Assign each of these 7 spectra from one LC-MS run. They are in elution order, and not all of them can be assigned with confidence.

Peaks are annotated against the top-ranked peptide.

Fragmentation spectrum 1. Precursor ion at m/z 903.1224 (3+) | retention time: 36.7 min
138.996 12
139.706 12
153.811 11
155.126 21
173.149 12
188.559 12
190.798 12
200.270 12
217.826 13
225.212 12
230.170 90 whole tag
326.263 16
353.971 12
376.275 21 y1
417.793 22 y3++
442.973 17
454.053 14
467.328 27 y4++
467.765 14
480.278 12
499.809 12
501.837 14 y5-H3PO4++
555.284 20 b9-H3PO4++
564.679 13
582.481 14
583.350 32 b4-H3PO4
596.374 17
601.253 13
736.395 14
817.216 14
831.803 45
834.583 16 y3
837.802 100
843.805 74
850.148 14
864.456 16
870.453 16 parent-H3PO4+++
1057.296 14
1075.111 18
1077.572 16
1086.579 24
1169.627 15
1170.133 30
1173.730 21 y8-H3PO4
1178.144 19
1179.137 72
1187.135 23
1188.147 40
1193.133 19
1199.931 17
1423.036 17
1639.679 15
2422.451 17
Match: (tmt)-GRAS(ph)SHSSQTQGGGS(ph)VTK(tmt)K(tmt) [outside chance, 35%] or (tmt)-GRASSHS(ph)SQTQGGGS(ph)VTK(tmt)K(tmt) [outside chance, 15%] or (tmt)-GRASS(ph)HSSQTQGGGS(ph)VTK(tmt)K(tmt) [outside chance, 15%] or (tmt)-GRASSHSS(ph)QTQGGGS(ph)VTK(tmt)K(tmt) [outside chance, 10%] or something unlisted [outside chance, 25%]
Positional isomers that this scan does not fully resolve.

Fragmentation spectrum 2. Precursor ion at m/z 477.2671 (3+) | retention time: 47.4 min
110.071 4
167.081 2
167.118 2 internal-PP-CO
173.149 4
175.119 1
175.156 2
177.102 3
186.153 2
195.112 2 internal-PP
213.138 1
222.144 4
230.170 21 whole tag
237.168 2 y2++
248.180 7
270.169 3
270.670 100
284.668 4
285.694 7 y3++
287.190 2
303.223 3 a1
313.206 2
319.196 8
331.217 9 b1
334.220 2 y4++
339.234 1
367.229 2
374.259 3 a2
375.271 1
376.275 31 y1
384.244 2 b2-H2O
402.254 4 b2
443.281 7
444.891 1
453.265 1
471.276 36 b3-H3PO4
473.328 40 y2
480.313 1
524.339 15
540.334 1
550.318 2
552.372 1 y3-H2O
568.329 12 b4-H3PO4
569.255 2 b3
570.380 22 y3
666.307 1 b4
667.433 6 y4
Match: (tmt)-TAS(ph)PPPPPK(tmt) [secure, 99%]

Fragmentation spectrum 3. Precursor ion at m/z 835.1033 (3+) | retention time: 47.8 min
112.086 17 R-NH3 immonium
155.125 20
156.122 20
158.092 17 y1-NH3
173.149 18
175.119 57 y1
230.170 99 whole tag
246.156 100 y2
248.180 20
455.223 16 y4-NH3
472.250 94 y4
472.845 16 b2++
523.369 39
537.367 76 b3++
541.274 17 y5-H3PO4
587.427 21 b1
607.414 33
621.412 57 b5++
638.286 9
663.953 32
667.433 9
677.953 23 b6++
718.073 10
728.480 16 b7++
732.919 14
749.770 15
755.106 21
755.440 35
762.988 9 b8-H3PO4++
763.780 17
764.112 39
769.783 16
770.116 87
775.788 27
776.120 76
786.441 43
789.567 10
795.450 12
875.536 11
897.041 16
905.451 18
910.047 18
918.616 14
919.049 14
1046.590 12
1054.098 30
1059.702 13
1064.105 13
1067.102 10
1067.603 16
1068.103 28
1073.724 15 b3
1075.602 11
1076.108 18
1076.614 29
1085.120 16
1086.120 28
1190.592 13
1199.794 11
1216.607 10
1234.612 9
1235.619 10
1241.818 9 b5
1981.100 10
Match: (tmt)-K(tmt)K(tmt)EPAITS(ph)QNS(ph)PEAR [probable, 95%]

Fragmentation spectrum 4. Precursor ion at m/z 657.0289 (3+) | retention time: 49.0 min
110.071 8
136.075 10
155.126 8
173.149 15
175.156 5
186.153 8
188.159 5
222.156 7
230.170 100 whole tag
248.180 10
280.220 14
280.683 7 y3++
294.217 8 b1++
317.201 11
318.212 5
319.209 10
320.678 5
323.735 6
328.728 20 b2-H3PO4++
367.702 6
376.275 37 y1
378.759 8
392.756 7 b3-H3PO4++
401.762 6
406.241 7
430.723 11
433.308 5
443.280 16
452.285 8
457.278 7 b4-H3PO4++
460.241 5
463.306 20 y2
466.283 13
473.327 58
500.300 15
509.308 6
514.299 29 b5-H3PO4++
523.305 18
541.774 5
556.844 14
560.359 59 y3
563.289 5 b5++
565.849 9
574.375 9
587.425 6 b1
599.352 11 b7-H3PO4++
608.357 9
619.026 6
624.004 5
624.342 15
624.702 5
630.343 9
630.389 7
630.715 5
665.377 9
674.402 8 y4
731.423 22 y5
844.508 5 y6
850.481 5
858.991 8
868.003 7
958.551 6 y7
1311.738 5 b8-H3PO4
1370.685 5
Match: (tmt)-K(tmt)S(ph)QENLGNPSK(tmt) [secure, 99%]

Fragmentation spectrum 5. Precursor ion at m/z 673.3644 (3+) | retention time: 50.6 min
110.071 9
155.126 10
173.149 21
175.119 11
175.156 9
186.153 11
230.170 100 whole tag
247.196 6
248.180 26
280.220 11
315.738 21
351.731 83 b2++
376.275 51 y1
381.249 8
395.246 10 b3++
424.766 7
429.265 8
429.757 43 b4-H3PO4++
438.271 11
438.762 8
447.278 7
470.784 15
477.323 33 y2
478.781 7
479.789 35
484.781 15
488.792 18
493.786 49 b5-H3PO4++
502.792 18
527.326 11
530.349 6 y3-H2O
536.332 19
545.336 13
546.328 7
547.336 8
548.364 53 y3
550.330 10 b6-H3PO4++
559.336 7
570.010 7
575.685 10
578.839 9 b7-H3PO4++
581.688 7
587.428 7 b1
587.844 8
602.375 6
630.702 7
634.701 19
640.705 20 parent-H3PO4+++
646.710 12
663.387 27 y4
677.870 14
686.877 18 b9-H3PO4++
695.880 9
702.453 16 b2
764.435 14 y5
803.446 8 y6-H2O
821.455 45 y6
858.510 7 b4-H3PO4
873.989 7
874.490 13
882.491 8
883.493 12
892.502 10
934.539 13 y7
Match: (tmt)-K(tmt)DSS(ph)QLGTDATK(tmt) [secure, 98%]

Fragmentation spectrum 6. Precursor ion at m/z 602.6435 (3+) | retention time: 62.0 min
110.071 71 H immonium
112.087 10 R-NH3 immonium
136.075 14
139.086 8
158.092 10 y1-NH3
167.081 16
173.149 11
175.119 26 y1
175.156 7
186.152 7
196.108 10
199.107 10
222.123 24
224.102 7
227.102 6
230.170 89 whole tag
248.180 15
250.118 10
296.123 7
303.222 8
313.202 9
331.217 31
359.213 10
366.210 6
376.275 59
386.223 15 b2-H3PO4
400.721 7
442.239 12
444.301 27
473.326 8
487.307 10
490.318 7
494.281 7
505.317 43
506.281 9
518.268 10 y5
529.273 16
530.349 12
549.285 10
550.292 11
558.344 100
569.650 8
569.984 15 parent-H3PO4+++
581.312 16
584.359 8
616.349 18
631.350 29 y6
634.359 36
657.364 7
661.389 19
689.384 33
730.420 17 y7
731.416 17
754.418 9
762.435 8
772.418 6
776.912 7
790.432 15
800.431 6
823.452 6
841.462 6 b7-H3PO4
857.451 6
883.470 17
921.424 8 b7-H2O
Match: (tmt)-SS(ph)PSGITHVIASNAR [favoured, 70%] or (tmt)-S(ph)SPSGITHVIASNAR [outside chance, 10%] or (tmt)-SSPS(ph)GITHVIASNAR [outside chance, 5%] or something unlisted [outside chance, 15%]
Positional isomers that this scan does not fully resolve.

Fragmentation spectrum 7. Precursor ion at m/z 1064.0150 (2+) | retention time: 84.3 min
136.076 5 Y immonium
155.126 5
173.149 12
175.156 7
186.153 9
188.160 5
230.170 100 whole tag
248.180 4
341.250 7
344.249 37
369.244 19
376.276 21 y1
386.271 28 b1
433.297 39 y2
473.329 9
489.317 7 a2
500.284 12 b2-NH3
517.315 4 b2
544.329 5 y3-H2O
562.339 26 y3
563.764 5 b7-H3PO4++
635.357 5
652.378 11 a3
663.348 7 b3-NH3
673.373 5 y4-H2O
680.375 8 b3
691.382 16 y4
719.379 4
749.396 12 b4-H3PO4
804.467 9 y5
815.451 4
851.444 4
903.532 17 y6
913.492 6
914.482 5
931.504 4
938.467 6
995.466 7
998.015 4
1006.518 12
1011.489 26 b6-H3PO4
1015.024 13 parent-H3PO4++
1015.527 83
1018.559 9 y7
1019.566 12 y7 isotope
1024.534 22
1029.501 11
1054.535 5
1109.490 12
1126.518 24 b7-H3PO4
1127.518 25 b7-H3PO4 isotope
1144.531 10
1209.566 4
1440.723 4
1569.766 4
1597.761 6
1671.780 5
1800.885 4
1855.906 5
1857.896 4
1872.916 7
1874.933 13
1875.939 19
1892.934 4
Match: (tmt)-RMYS(ph)FDDVLEEGK(tmt) [secure, 99%]

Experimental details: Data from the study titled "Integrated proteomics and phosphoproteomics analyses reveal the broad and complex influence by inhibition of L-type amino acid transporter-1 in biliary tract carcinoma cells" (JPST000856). Biological source: Homo sapiens. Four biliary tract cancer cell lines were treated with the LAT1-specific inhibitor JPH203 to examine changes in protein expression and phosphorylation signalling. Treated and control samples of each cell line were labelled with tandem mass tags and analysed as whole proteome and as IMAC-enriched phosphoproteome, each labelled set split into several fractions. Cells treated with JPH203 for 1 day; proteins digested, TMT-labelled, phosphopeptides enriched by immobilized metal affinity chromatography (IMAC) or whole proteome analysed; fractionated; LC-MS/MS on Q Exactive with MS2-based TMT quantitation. Recorded for this sample: strain: HuCCT1; material: biliary tract cancer cells; extract: IMAC phosphopeptide enrichment. enzyme=trypsin. Data were collected on Q Exactive.